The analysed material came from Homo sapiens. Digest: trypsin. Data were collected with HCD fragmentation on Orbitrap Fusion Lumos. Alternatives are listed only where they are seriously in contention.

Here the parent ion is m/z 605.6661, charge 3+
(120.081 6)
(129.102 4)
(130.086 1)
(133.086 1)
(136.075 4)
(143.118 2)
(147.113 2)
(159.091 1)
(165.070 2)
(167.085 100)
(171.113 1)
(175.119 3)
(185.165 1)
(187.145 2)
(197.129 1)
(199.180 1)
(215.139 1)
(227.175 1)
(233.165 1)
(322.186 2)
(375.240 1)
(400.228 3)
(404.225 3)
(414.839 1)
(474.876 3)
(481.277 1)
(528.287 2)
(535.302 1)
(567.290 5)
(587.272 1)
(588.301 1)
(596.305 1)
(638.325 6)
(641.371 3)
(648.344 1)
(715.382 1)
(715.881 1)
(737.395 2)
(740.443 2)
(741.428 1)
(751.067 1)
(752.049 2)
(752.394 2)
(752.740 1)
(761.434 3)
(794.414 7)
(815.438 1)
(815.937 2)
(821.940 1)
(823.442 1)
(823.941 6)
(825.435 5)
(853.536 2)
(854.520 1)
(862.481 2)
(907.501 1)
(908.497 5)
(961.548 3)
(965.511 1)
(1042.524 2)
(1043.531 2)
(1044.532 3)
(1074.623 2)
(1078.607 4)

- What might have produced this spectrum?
  1) LGRYSALFLGVAYGATR, probability 0.99

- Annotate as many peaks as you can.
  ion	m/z
imm(F)	120.081
imm(Y)	136.075
a2	143.118
b2	171.113
y1	175.119
y4	404.225
y5	567.290
y6	638.325
b6	648.344
y7	737.395
b7	761.434
y8	794.414
y9	907.501
b8	908.497
b10	1078.607

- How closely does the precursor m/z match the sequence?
  The calculated m/z equals 605.6686; accordingly, the error equals -4.1 ppm.

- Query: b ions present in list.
  b2, b6, b7, b8 and b10.

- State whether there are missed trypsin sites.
  1 in total, after R3.

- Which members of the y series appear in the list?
  y1, y4, y5, y6, y7, y8 and y9.